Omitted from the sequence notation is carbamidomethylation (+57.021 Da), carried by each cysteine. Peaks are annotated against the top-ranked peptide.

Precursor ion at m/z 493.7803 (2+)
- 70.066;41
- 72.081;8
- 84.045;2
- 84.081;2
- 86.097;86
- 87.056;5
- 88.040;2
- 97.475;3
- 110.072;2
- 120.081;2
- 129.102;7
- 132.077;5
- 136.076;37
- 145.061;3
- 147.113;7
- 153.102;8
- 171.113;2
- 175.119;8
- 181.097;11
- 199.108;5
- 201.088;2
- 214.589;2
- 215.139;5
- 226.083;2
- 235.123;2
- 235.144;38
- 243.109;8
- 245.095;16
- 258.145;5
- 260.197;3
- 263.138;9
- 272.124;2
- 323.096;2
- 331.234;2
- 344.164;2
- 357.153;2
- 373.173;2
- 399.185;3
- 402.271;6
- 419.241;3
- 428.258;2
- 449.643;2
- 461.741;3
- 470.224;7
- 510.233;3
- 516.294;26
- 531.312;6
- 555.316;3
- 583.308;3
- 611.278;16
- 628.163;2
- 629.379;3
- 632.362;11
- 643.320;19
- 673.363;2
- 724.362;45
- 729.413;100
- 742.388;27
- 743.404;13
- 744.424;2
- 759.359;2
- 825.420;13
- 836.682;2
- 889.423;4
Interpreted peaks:
| m/z | ion |
|---|---|
| 729.41 | y(7) |
| 86.10 | Imm-L/I |
| 70.07 | Imm-P |
| 632.36 | y(6) |
| 129.10 | y(1)-H2O |
| 470.22 | internal-PTEAA |
| 147.11 | y(1) |
| 531.31 | y(5) |
| 402.27 | y(4) |
| 258.15 | b(3) |
| 399.19 | internal-PTEA |
| 260.20 | y(2) |
| 583.31 | internal-PTEAAL |
| 145.06 | b(2) |
| 272.12 | internal-EAA |
| 331.23 | y(3) |
| 373.17 | internal-TEAA |
| 84.05 | Imm-E-H2O |
| 84.08 | Imm-K-NH3 |
Best candidate: SGLPTEAALK, near certain, 99%
Modifications: none | Calculated monoisotopic mass: 985.5444 Da | Precursor error: +1.7 ppm | Backbone bonds with an ion: 8 of 9 | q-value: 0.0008 | Neutral mass: 985.546 Da

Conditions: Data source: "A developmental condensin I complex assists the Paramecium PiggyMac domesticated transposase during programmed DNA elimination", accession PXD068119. The sample comes from Paramecium tetraurelia. Proteins were cut into peptides with trypsin. The mass spectrometer was timsTOF Pro 2.